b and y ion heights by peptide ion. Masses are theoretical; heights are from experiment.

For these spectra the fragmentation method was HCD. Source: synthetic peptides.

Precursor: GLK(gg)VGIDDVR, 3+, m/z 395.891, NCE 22
171.113 | 13 <b2>
175.119 | 5 <y1>
207.129 | 4 <b3^2>
252.624 | 8 <y4^2>
274.187 | 47 <y2>
285.174 | 6 <b5^2>
309.166 | 6 <y5^2>
389.214 | 19 <y3>
399.229 | 11 <b7^2>
413.251 | 28 <b3>
504.241 | 100 <y4>
508.280 | 28 <y8^2>
512.319 | 13 <b4>
564.822 | 2 <y9^2>
569.341 | 35 <b5>
617.325 | 14 <y5>
674.347 | 44 <y6>
682.425 | 6 <b6>
773.415 | 9 <y7>

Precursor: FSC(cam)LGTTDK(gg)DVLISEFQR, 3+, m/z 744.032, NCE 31
175.119 | 8 <y1>
235.108 | 8 <b2>
303.178 | 4 <y2>
390.206 | 2 <y6^2>
395.138 | 15 <b3>
450.246 | 14 <y3>
508.222 | 5 <b4>
565.244 | 2 <b5>
579.289 | 15 <y4>
620.269 | 7 <b10^2>
666.321 | 100 <y5>
669.803 | 2 <b11^2>
674.865 | 3 <y10^2>
767.339 | 1 <b7>
779.405 | 72 <y6>
782.887 | 3 <b13^2>
833.426 | 3 <y13^2>
861.936 | 11 <y14^2>
882.366 | 2 <b8>
892.489 | 50 <y7>
918.479 | 5 <y15^2>
991.557 | 9 <y8>
998.494 | 4 <y16^2>
1042.010 | 2 <y17^2>
1106.584 | 11 <y9>
1239.531 | 5 <b10>
1338.599 | 3 <b11>
1348.722 | 1 <y10>
1451.683 | 2 <b12>

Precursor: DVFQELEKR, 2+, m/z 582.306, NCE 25
175.119 | 7 <y1>
215.103 | 17 <b2>
303.214 | 31 <y2>
362.171 | 6 <b3>
401.725 | 6 <y6^2>
432.257 | 7 <y3>
475.259 | 100 <y7^2>
490.230 | 3 <b4>
524.793 | 18 <y8^2>
545.341 | 11 <y4>
619.272 | 6 <b5>
674.383 | 22 <y5>
732.356 | 5 <b6>
802.442 | 29 <y6>
861.399 | 9 <b7>
949.510 | 34 <y7>

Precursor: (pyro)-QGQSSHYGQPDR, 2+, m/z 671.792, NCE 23
175.119 | 53 <y1>
297.119 | 14 <b3>
387.199 | 82 <y3>
436.704 | 33 <y7^2>
480.220 | 24 <y8^2>
515.257 | 17 <y4>
523.736 | 30 <y9^2>
572.279 | 91 <y5>
587.765 | 12 <y10^2>
608.242 | 70 <b6>
735.342 | 100 <y6>
771.306 | 56 <b7>
828.327 | 17 <b8>
872.401 | 32 <y7>
956.386 | 89 <b9>
959.433 | 10 <y8>
1168.465 | 41 <b11>

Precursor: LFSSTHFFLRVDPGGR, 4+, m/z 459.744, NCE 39
175.119 | 12 <y1>
232.140 | 2 <y2>
261.160 | 3 <b2>
289.162 | 1 <y3>
386.215 | 100 <y4>
434.235 | 7 <y11^3>
435.251 | 2 <y8^2>
467.918 | 1 <y12^3>
501.242 | 1 <y5>
508.785 | 7 <y9^2>
525.939 | 2 <y14^3>
582.320 | 14 <y10^2>
600.310 | 2 <y6>
650.849 | 3 <y11^2>
701.373 | 2 <y12^2>
744.889 | 2 <y13^2>
788.405 | 3 <y14^2>

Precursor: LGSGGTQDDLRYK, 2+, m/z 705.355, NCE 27
147.113 | 8 <y1>
171.113 | 12 <b2>
258.145 | 6 <b3>
310.176 | 15 <y2>
315.166 | 3 <b4>
372.188 | 3 <b5>
466.277 | 13 <y3>
469.241 | 1 <y7^2>
473.235 | 3 <b6>
519.764 | 6 <y8^2>
548.275 | 13 <y9^2>
550.770 | 6 <b11^2>
576.786 | 41 <y10^2>
579.361 | 40 <y4>
601.294 | 3 <b7>
620.302 | 100 <y11^2>
632.302 | 8 <b12^2>
648.813 | 86 <y12^2>
694.388 | 32 <y5>
716.321 | 15 <b8>
809.415 | 27 <y6>
831.348 | 17 <b9>
937.474 | 28 <y7>
944.432 | 1 <b10>
1038.521 | 15 <y8>
1095.543 | 16 <y9>
1100.533 | 10 <b11>
1152.564 | 13 <y10>
1239.596 | 9 <y11>
1263.596 | 7 <b12>
1296.618 | 8 <y12>

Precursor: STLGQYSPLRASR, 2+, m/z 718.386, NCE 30
175.119 | 100 <y1>
189.087 | 38 <b2>
262.151 | 8 <y2>
333.188 | 31 <y3>
359.193 | 7 <b4>
393.733 | 9 <y7^2>
475.264 | 11 <y8^2>
487.251 | 8 <b5>
567.804 | 43 <y10^2>
624.346 | 44 <y11^2>
674.870 | 10 <y12^2>
699.426 | 12 <y6>
786.458 | 23 <y7>
949.521 | 11 <y8>
1103.584 | 10 <b10>
1134.601 | 9 <y10>
1261.654 | 39 <b12>

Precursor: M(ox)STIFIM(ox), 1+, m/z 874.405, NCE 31
166.053 | 100 <y1>
235.075 | 78 <b2>
279.137 | 88 <y2>
336.122 | 40 <b3>
426.206 | 60 <y3>
449.206 | 39 <b4>
596.275 | 27 <b5>

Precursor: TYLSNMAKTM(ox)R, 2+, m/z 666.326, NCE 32
175.119 | 18 <y1>
265.118 | 100 <b2>
322.154 | 4 <y2>
377.191 | 3 <y6^2>
378.202 | 13 <b3>
423.202 | 13 <y3>
434.212 | 6 <y7^2>
465.234 | 3 <b4>
477.728 | 27 <y8^2>
534.270 | 48 <y9^2>
551.297 | 21 <y4>
615.802 | 12 <y10^2>
622.334 | 24 <y5>
710.318 | 4 <b6>
753.375 | 16 <y6>
867.418 | 19 <y7>
954.450 | 49 <y8>
1067.534 | 33 <y9>

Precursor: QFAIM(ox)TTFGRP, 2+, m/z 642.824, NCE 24
276.134 | 47 <b2>
347.171 | 45 <b3>
413.200 | 13 <y7^2>
460.255 | 16 <b4>
469.742 | 26 <y8^2>
505.260 | 11 <y9^2>
577.309 | 39 <y5>
578.795 | 13 <y10^2>
607.291 | 8 <b5>
678.357 | 79 <y6>
825.392 | 100 <y7>
938.476 | 34 <y8>
1009.514 | 68 <y9>

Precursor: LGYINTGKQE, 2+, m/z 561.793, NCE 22
148.060 | 12 <y1>
171.113 | 9 <b2>
276.119 | 11 <y2>
334.176 | 49 <b3>
395.209 | 6 <y7^2>
404.214 | 4 <y3>
447.260 | 25 <b4>
461.235 | 29 <y4>
476.740 | 27 <y8^2>
488.267 | 22 <b9^2>
505.251 | 9 <y9^2>
561.303 | 98 <b5>
562.283 | 28 <y5>
662.351 | 9 <b6>
676.326 | 100 <y6>
789.410 | 46 <y7>
847.467 | 21 <b8>
952.473 | 17 <y8>
975.526 | 21 <b9>
1009.495 | 24 <y9>

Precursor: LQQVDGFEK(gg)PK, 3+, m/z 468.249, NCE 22
147.113 | 4 <y1>
242.150 | 37 <b2>
243.655 | 5 <y3^2>
244.166 | 65 <y2>
308.177 | 9 <y4^2>
370.208 | 17 <b3>
381.711 | 17 <y5^2>
410.222 | 16 <y6^2>
467.735 | 36 <y7^2>
469.277 | 19 <b4>
486.303 | 58 <y3>
517.269 | 5 <y8^2>
580.291 | 23 <b9^2>
581.299 | 29 <y9^2>
584.304 | 13 <b5>
615.346 | 100 <y4>
641.325 | 55 <b6>
645.328 | 16 <y10^2>
762.414 | 9 <y5>
788.394 | 14 <b7>
819.436 | 21 <y6>
917.436 | 5 <b8>
934.463 | 15 <y7>

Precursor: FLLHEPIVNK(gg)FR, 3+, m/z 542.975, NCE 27
175.119 | 8 <y1>
261.160 | 11 <b2>
282.666 | 3 <y3^2>
320.676 | 1 <b5^2>
322.187 | 30 <y2>
339.688 | 11 <y4^2>
369.203 | 12 <b6^2>
389.222 | 14 <y5^2>
425.745 | 7 <b7^2>
475.279 | 6 <b8^2>
494.290 | 8 <y7^2>
511.303 | 5 <b4>
564.325 | 25 <y3>
627.341 | 10 <y9^2>
640.345 | 23 <b5>
653.369 | 6 <b10^2>
678.368 | 100 <y4>
683.883 | 23 <y10^2>
737.398 | 20 <b6>
740.425 | 8 <y11^2>
777.437 | 49 <y5>
850.482 | 60 <b7>
890.521 | 2 <y6>
949.551 | 10 <b8>
987.573 | 11 <y7>
1063.594 | 3 <b9>
1116.616 | 4 <y8>